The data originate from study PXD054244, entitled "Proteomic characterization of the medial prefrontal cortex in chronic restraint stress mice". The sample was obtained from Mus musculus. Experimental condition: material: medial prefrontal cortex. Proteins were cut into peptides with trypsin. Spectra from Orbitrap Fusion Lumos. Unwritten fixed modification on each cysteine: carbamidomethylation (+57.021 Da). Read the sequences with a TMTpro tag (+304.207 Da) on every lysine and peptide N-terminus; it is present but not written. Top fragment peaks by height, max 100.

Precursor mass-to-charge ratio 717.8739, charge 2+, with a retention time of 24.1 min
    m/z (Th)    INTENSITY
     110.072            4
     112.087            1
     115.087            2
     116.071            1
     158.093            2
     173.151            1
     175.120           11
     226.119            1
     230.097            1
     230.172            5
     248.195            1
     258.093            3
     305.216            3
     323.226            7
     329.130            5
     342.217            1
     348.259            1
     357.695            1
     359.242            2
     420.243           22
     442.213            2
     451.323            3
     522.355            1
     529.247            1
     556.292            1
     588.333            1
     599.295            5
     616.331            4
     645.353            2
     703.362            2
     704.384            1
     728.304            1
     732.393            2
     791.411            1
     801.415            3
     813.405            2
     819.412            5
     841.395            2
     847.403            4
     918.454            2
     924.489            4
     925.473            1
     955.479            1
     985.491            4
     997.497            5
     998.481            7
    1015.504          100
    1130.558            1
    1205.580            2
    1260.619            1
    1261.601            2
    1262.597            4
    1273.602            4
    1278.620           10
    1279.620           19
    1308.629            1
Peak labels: 175.12 is y1; 359.24 is y3; 616.33 is y5; 703.36 is y6; 847.40 is y8; 918.45 is y9; 1015.50 is y10; 420.24 is b1; 588.33 is b3; 645.35 is b4; 732.39 is b5; 819.41 is b6; 1260.62 is b10; 158.09 is y1-NH3; 342.22 is y3-NH3; 599.30 is y5-NH3; 997.50 is y10-H2O; 998.48 is y10-NH3; 801.42 is b6-H2O; 226.12 is int(PAG); 230.10 is int(PC-CO); 258.09 is int(PC); 329.13 is int(PCA); 442.21 is int(PCAL); 112.09 is immonium R-NH3; 305.22 is intact tag
Interpretation: DPAGSSPCALR
ID confidence: secure
Formula: C53[13C]7H100N16[15N]2O20S
Calculated monoisotopic mass: 1433.7258 Da
Intensity explained: 68%
Bonds covered: 8 of 10
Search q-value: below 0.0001
Organism: Mus musculus
Precursor neutral mass: 1433.733 Da